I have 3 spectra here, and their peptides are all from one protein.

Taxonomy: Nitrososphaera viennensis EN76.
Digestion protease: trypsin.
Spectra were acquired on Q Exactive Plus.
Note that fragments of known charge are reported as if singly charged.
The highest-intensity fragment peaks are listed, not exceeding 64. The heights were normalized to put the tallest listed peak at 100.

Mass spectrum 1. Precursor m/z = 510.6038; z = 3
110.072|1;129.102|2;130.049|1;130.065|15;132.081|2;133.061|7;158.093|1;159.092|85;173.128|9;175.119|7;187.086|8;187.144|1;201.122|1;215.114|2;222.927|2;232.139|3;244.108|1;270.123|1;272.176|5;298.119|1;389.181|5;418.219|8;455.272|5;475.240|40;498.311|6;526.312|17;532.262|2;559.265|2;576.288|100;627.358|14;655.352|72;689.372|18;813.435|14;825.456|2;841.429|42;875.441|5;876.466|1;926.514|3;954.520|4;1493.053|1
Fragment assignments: [(158.09, "y1-NH3"), (159.09, "Imm-W"), (175.12, "y1"), (215.11, "y2-NH3"), (232.14, "y2"), (244.11, "int GW"), (418.22, "y3"), (455.27, "b5"), (475.24, "y4"), (498.31, "a6"), (526.31, "b6"), (559.27, "y5-NH3"), (576.29, "y5"), (627.36, "a7"), (655.35, "b7"), (689.37, "y6"), (813.44, "a8"), (841.43, "b8"), (926.51, "a9"), (954.52, "b9")]
Proposed sequence: RAIGGAEWITGWGR
How sure: near certain, 99%

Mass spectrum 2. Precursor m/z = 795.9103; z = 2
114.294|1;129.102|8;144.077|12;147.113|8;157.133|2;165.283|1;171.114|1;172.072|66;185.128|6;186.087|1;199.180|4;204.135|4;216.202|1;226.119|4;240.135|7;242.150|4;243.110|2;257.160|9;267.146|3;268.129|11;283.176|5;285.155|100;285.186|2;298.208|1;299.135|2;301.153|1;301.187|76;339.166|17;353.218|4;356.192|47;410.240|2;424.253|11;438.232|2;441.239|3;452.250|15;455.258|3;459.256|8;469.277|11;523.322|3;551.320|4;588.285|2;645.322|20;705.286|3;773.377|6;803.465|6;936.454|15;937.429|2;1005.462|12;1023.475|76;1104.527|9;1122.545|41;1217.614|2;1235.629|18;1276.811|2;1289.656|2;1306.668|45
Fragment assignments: [(129.10, "y1-H2O"), (144.08, "a2"), (147.11, "y1"), (157.13, "int IA-CO"), (171.11, "int GI"), (172.07, "b2"), (185.13, "int IA"), (186.09, "int QG"), (204.14, "y2"), (242.15, "int GIA"), (257.16, "a3"), (267.15, "b3-H2O"), (268.13, "b3-NH3"), (283.18, "y3-H2O"), (285.16, "b3"), (301.19, "y3"), (339.17, "b4-NH3"), (356.19, "b4"), (452.25, "b5-NH3"), (459.26, "y5"), (469.28, "b5"), (551.32, "b6-NH3"), (645.32, "y7"), (773.38, "y8"), (1005.46, "y10-H2O"), (1023.48, "y10"), (1104.53, "y11-H2O"), (1122.55, "y11"), (1217.61, "y12-H2O"), (1235.63, "y12"), (1306.67, "y13")]
Proposed sequence: NGIALVSYQGEGTPGK
How sure: near certain, 99%

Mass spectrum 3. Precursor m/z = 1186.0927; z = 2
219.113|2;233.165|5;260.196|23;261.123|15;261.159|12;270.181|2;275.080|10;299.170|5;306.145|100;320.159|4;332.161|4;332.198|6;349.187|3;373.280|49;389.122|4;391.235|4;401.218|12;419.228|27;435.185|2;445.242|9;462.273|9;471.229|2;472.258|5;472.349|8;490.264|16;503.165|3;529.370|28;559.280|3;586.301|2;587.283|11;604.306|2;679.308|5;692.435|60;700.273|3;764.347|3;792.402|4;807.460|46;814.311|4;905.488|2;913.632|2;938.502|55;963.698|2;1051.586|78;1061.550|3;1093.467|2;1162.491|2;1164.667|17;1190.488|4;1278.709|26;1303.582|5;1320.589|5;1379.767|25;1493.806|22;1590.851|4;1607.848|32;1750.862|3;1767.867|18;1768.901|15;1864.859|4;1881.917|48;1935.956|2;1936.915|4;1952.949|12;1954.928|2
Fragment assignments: [(219.11, "int AF"), (233.17, "int FL-CO"), (260.20, "y2"), (261.16, "int FL"), (270.18, "int GVL"), (275.08, "int NC[Carbamidomethyl]"), (299.17, "int LAN"), (306.15, "b3"), (320.16, "int YGV"), (332.20, "int AFL"), (373.28, "y3"), (389.12, "int NC[Carbamidomethyl]N"), (391.24, "a4"), (401.22, "b4-H2O"), (419.23, "b4"), (435.19, "int DYGV"), (462.27, "a5"), (472.26, "b5-H2O"), (472.35, "y4"), (490.26, "b5"), (503.17, "int NC[Carbamidomethyl]NN"), (529.37, "y5"), (586.30, "b6-H2O"), (587.28, "b6-NH3"), (604.31, "b6"), (692.44, "y6"), (764.35, "b7"), (807.46, "y7"), (938.50, "y8"), (1051.59, "y9"), (1093.47, "b10"), (1164.67, "y10"), (1190.49, "b11-NH3"), (1278.71, "y11"), (1303.58, "b12-NH3"), (1320.59, "b12"), (1379.77, "y12"), (1493.81, "y13"), (1607.85, "y14"), (1750.86, "y15-NH3"), (1767.87, "y15"), (1881.92, "y16"), (1952.95, "y17")]
Proposed sequence: SAFLANC[Carbamidomethyl]NNTNILMDYGVLLK
How sure: near certain, 99%

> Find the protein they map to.
Putative beta-lactamase domain protein (NVIE_022450, A0A060HSR7).

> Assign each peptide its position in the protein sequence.
SAFLANCNNTNILMDYGVLLK (15-35), RAIGGAEWITGWGR (272-285), NGIALVSYQGEGTPGK (321-336).

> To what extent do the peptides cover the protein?
Coverage = 51/420 residues = 12%.